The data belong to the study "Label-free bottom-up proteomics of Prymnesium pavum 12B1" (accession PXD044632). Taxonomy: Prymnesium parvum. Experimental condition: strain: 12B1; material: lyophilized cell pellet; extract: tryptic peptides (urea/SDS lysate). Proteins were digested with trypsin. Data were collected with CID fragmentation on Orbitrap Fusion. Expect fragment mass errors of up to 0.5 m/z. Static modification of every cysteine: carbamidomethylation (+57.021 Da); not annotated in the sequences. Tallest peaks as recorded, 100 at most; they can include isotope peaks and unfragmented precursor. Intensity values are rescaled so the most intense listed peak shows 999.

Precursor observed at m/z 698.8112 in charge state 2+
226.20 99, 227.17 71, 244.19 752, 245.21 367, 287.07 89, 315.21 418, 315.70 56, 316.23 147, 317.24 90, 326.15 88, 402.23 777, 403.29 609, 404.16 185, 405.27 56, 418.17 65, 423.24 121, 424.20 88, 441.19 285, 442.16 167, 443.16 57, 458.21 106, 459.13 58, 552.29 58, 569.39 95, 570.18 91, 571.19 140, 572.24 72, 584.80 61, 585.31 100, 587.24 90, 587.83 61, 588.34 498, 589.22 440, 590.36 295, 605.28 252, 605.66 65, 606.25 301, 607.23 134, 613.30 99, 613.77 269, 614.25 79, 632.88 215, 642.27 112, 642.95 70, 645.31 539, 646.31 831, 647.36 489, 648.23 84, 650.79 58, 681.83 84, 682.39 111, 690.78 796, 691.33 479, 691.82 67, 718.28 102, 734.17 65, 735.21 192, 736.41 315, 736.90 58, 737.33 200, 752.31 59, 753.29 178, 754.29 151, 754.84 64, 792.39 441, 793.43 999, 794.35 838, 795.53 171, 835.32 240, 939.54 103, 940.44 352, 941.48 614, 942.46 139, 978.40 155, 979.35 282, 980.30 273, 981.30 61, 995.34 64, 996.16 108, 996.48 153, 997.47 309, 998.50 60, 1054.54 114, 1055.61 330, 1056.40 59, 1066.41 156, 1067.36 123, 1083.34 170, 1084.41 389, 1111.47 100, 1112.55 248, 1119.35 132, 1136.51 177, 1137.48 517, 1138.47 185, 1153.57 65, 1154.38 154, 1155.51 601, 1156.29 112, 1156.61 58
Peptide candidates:
* DGGGGNFFGWSAPK (high)
Mods: none; Formula: C64H85N17O19; Precursor error: -9.2 ppm; Bond coverage: 8 of 13; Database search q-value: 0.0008; From protein: Uncharacterized protein (AB1Y20_017495, A0AB34JNG4); Location: 78-91; Protein's organism: Prymnesium parvum
Assignments: prec-17^2 at 690.78 | y4 at 402.23 | y2 at 244.19 | y6 at 645.31 | y5 at 588.34 | y7 at 792.39 | y3 at 315.21 | b6-17 at 441.19 | b7 at 605.28 | b8-17 at 735.21 | b12-17 at 1136.51 | b10-17 at 978.40 | b6 at 458.21 | y8 at 939.54 | y2-18 at 226.20 | b7-18 at 587.24 | b4 at 287.07 | b5-18 at 326.15 | b12 at 1153.57 | b8-18 at 734.17 | b10 at 995.34 | b8 at 752.31